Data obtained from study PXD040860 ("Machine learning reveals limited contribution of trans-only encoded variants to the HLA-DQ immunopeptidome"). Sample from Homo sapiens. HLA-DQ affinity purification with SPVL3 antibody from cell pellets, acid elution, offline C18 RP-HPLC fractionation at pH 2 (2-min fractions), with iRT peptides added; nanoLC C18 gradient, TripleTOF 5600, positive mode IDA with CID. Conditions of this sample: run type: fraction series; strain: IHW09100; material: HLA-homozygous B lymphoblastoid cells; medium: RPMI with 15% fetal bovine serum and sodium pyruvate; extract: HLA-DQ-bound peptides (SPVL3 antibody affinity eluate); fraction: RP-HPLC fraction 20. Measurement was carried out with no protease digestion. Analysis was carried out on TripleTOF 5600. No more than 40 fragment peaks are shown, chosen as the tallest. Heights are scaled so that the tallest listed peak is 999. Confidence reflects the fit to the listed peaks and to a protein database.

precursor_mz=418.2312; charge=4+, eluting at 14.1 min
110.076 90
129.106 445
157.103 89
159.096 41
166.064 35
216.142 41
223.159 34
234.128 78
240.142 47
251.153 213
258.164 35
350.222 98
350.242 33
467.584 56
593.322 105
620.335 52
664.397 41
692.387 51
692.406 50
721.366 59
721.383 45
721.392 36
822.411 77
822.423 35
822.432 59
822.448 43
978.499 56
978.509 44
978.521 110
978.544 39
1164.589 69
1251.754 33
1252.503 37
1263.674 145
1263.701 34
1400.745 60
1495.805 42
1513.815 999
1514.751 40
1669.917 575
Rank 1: GVLHVWGVTTEKSKE
Confidence: 99%
Elemental formula: C75H120N20O23; Precursor mass error: +7.3 ppm; Intensity explained: 74%; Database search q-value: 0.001; Observed mass: 1668.896 Da; Order taken from the database: G1-V2, G7-V8, E11-E15
Explained peaks: 620.335 y5, 721.366 y6, 822.423 y7, 978.509 y9, 1164.589 y10, 1263.674 y11, 1400.745 y12, 467.584 y12^3, 1513.815 y13, 157.103 b2, 692.387 b6, 1495.805 y13-H2O, 129.106 a2, 664.397 a6, 1669.917 p, 223.159 LH-CO internal, 251.153 LH internal, 350.222 VLH internal, 159.096 imm. W